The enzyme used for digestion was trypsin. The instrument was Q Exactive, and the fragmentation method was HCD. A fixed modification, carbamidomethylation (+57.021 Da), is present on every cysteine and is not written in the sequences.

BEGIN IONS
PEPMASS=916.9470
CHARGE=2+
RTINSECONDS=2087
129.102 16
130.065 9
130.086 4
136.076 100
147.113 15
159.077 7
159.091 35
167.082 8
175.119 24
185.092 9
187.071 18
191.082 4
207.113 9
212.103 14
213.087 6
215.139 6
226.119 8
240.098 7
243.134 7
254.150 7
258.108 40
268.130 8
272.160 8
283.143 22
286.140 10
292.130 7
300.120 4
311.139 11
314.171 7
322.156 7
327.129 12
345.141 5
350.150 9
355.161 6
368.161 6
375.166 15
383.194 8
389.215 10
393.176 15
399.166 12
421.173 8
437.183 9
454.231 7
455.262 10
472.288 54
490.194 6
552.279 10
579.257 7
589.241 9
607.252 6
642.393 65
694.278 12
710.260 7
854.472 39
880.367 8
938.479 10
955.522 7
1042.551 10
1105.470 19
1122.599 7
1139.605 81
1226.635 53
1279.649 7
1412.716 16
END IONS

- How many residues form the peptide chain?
  It has 17 residues.

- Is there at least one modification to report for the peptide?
  No, none.

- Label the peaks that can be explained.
  imm(Y) (136.08); a2 (159.08); imm(W) (159.09); internal-SP-H2O (167.08); y1 (175.12); internal-SP (185.09); b2 (187.07); internal-PD (213.09); b3-H2O (240.10); b3 (258.11); internal-PST-H2O (268.13); internal-PST (286.14); internal-GAY (292.13); internal-YW-CO (322.16); internal-YW (350.15); internal-PSTP (383.19); a4 (393.18); b4 (421.17); internal-YWS (437.18); y4-NH3 (455.26); y4 (472.29); a5 (579.26); b5-H2O (589.24); b5 (607.25); y6 (642.39); b6 (694.28); y8 (854.47); y9 (955.52); y10 (1042.55); y11 (1139.61); y12 (1226.64); y13 (1412.72)

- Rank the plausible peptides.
  EGAYWSPSTPDGIPSLR
P(correct): 99%